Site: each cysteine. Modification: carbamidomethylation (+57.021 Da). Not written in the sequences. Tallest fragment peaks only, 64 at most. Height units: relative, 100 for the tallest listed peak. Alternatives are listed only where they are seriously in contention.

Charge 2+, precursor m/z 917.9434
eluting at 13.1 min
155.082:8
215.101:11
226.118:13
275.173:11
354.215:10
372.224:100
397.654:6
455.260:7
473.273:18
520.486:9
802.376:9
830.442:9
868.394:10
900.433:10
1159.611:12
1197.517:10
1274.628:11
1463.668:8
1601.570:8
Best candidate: VDSTSADNKSTNAATPGAK (confidence 90%)
Modified residues: none; Chemical formula: C73H123N23O32; Calculated monoisotopic mass: 1833.8704 Da; Error: +1.0 ppm; Share of listed intensity explained: 88%; Backbone bonds with an ion: 8 of 18
Marked peaks: internal PG = 155.08 | b2 = 215.10 | internal PGA = 226.12 | y3 = 275.17 | y4-H2O = 354.22 | y4 = 372.22 | y5-H2O = 455.26 | y5 = 473.27 | y17-NH3++ = 802.38 | y9 = 830.44 | y18++ = 868.39 | y10-NH3 = 900.43 | y12 = 1159.61 | y13 = 1274.63 | b15 = 1463.67

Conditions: Conditions of this sample: organism: Plasmodium falciparum. Digested with trypsin. Fragmentation was done with HCD.